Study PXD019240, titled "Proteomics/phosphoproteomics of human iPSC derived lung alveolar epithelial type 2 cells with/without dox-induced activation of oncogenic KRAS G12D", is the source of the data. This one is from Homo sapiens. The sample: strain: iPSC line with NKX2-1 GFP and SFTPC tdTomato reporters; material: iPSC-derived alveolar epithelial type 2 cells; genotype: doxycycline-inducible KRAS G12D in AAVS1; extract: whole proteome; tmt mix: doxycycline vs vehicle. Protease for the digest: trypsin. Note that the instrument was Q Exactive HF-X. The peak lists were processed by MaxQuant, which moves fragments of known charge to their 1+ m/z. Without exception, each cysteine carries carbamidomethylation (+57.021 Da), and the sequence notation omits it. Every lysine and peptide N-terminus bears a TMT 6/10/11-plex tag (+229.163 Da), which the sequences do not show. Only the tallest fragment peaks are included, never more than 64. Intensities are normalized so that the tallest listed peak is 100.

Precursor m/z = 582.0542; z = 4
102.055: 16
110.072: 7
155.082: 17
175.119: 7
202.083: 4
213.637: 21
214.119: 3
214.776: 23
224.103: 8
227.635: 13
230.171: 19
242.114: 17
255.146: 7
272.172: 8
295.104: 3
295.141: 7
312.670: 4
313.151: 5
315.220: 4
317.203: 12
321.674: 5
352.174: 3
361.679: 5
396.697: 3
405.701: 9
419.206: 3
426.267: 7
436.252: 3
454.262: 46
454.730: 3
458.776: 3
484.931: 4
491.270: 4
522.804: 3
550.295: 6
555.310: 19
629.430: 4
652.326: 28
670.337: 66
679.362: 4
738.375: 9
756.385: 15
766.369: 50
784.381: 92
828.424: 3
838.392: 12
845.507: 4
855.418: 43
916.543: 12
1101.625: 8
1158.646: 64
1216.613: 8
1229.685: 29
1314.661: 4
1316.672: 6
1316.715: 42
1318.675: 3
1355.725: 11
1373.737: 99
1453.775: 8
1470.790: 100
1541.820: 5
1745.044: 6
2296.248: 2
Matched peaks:
y1+ +R: 175.119
y2+ +P: 272.172
y3+ +K: 629.430
y3++: 315.220
y5+ +SE: 845.507
y6+ +A: 916.543
y6++: 458.776
y7++ +Q: 522.804
y8+ +G: 1101.625
y9+ +G: 1158.646
y10+ +A: 1229.685
y11+ +S: 1316.715
y12+ +G: 1373.737
y13+ +P: 1470.790
y14+ +A: 1541.820
b1+ +S: 317.203
b2+ +H: 454.262
b2++: 227.635
b4+ +ES: 670.337
b5+ +N: 784.381
b6+ +A: 855.418
y2-NH3+: 255.146
y12-H2O+: 1355.725
y13-NH3+: 1453.775
b2-H2O+: 436.252
b4-H2O+: 652.326
b5-H2O+: 766.369
b6-NH3+: 838.392
b6-H2O++: 419.206
a2+: 426.267
a3+: 555.310
a5+: 756.385
int PG: 155.082
int SN: 202.083
int PGS-H2O: 224.103
int PGS: 242.114
int APGS: 313.151
E immonium: 102.055
H immonium: 110.072
intact tag: 230.171
Proposed peptide: SHESNAPGSAGGQASEKPR 99%
Modifications: only the fixed ones; Formula: C90[13C]8H159N29[15N]2O34; Precursor mass error: +0.1 ppm; Protein: Mitotic deacetylase-associated SANT domain protein (MIDEAS, Q6PJG2); Protein positions: 988-1006; Protein's organism: Homo sapiens; Stretches of unproven order: E3-S4, S15-E16